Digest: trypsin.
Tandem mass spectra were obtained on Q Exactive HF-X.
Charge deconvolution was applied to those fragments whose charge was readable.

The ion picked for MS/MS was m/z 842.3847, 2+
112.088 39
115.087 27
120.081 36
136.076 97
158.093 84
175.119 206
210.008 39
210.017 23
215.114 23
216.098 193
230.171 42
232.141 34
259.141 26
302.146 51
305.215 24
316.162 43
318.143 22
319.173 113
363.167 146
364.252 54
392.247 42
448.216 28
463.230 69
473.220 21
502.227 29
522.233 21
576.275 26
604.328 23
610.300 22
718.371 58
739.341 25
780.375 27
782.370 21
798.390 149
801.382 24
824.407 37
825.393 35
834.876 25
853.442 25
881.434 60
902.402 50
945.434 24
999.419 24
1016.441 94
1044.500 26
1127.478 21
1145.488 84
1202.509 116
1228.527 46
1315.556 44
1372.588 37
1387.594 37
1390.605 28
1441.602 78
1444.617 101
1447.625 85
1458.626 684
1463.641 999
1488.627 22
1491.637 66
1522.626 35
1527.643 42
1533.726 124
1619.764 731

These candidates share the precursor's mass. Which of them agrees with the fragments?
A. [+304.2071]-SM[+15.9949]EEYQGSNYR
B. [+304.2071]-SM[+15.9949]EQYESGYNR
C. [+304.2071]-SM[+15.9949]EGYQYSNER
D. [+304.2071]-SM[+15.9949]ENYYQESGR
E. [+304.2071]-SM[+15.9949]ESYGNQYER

D, [+304.2071]-SM[+15.9949]ENYYQESGR. Series b and y, matched ions: 4 for A, 5 for B, 4 for C, 12 for D and 4 for E.

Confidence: secure, 99%
Matched peaks: 112.088 -> immonium R-NH3; 136.076 -> immonium Y; 158.093 -> y1-NH3; 175.119 -> y1; 215.114 -> y2-NH3; 232.141 -> y2; 302.146 -> y3-NH3; 305.215 -> cleaved tag; 319.173 -> y3; 364.252 -> a1; 392.247 -> b1; 448.216 -> y4; 576.275 -> y5; 604.328 -> b3-CH4SO; 718.371 -> b4-CH4SO; 739.341 -> y6; 782.370 -> b4; 881.434 -> b5-CH4SO; 902.402 -> y7; 945.434 -> b5; 999.419 -> y8-NH3; 1016.441 -> y8; 1044.500 -> b6-CH4SO; 1127.478 -> y9-H2O; 1145.488 -> y9; 1228.527 -> y10-CH4SO; 1491.637 -> b10-H2O